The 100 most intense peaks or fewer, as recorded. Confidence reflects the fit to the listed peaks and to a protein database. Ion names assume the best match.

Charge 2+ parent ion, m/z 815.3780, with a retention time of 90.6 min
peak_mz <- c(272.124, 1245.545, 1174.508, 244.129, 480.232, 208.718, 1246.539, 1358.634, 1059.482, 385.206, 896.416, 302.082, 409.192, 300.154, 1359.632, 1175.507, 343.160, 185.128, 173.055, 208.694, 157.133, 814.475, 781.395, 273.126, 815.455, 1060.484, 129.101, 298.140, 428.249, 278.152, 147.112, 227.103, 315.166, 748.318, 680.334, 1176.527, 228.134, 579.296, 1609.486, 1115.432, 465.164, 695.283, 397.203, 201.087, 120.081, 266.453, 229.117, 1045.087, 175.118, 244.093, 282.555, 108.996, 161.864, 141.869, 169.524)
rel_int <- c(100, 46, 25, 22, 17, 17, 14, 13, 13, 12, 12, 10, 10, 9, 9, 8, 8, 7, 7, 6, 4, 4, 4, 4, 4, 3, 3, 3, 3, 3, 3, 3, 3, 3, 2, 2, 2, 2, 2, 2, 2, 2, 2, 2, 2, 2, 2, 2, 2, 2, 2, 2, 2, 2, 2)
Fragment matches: b3 272.124, y11 1245.545, y10 1174.508, a3 244.129, y4 480.232, y11 isotope 1246.539, y12 1358.634, y9 1059.482, b4 385.206, y8 896.416, y3 409.192, IAD internal 300.154, y12 isotope 1359.632, y10 isotope 1175.507, IA internal 185.128, b2 173.055, IA-CO internal 157.133, y7 781.395, b3 isotope 273.126, y9 isotope 1060.484, y1-H2O 129.101, y2 278.152, y1 147.112, y5 579.296
Possible identities:
1. DGVIADYDTTVAMMK - very high
Monoisotopic mass: 1628.7426 Da | Mass error: -0.7 ppm | Explained intensity: 77% | Bonds covered: 12 of 14 | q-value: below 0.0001 | Residues the ladder does not order: D1-G2

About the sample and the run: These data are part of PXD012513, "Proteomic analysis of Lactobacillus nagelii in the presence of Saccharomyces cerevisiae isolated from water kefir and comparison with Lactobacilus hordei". Sample conditions: organism: Liquorilactobacillus hordei; strain: TMW 1.1822; material: whole culture cells; treatment: none (single culture); time: 10 hour; medium: water kefir medium. Digestion was done with trypsin. How were the spectra acquired? On Q Exactive HF, using HCD.